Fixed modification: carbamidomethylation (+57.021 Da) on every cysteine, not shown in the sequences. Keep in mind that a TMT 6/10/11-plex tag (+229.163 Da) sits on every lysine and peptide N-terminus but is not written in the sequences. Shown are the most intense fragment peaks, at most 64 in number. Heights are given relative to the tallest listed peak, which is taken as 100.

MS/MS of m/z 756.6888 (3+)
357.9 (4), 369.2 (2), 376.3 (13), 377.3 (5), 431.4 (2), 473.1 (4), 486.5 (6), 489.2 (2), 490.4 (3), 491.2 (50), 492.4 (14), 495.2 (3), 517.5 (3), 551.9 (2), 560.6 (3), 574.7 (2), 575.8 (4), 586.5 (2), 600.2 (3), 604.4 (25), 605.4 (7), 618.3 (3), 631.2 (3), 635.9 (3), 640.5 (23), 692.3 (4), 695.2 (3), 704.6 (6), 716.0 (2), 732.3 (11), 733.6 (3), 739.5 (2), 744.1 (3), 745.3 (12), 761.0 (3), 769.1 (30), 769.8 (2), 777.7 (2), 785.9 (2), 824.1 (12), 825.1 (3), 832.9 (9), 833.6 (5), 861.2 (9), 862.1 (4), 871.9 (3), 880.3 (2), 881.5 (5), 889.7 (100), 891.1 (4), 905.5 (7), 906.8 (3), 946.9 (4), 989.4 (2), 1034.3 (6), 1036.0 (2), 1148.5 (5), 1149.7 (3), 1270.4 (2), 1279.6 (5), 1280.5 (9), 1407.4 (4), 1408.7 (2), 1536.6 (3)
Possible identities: {"VCDGDEENMQEQLDK": 0.99}
Modifications: only the fixed ones
Molecular formula: C86[13C]8H152N22[15N]2O36S2
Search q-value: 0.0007
Protein: Spectrin alpha chain, erythrocytic 1 (Spta1, P08032)
Organism: Mus musculus
Observed mass: 2267.045 Da
Residues the ladder does not order: V1-C2, D3-E6
Assigned peaks: 376.3: y1, 491.2: y2, 604.4: y3, 732.3: y4, 861.2: y5, 989.4: y6, 489.2: b2, 905.5: b6, 1034.3: b7, 1148.5: b8, 574.7: b8^2+, 1279.6: b9, 640.5: b9^2+, 1407.4: b10, 1536.6: b11, 769.1: b11^2+, 889.7: b13^2+, 946.9: b14^2+, 824.1: b12-H2O^2+ or y12-H2O^2+, 832.9: y12^2+ or b12^2+, 377.3: y1 isotope, 492.4: y2 isotope, 605.4: y3 isotope, 862.1: y5 isotope, 1149.7: b8 isotope

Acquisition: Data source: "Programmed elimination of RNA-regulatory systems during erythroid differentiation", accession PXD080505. The study covers Homo sapiens and Mus musculus. Recorded for this sample: material: sorted blood reticulocytes; method: TMT multiplexed, SPS-MS3 with FAIMS; fraction: BPRP fraction 04. Digested with trypsin. Dissociation method: CID. The fragment scans are low resolution (about ±0.5 m/z).